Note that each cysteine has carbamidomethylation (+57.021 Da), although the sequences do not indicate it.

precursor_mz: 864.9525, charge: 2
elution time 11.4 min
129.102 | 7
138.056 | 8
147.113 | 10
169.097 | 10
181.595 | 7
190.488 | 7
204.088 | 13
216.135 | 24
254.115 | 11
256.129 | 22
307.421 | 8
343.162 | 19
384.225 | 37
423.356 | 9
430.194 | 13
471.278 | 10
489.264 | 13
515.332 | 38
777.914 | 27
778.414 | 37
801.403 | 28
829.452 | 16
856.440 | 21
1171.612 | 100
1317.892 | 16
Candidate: SSPASKPGSTPSRPSSAK (prob. 90%)
PTMs: none
Explained intensity: 72%
Bond coverage: 7 of 17
Protein match: Microtubule-associated protein RP/EB family member 2 (Mapre2, Q8R001)
Location: 207-224
Neutral mass: 1727.890 Da
What each peak is: 147.113 -> y1 +K, 489.264 -> y5, 829.452 -> y8 +PSR, 1171.612 -> y12, 777.914 -> y16++, 343.162 -> b4, 430.194 -> b5 +S, 129.102 -> y1-H2O, 254.115 -> b3-H2O, 856.440 -> parent-NH3++, 169.097 -> int(PA), 216.135 -> int(SK), 256.129 -> int(SPA), 384.225 -> int(PASK), 778.414 -> y16++ M+1

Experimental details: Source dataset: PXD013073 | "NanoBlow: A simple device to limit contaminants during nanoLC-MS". The biological material was derived from Mus musculus. The sample: material: brain tryptic digest; dose: 100 ng peptide injected. For digestion, trypsin was used. The fragmentation method was HCD, and the measurements were made on Q Exactive.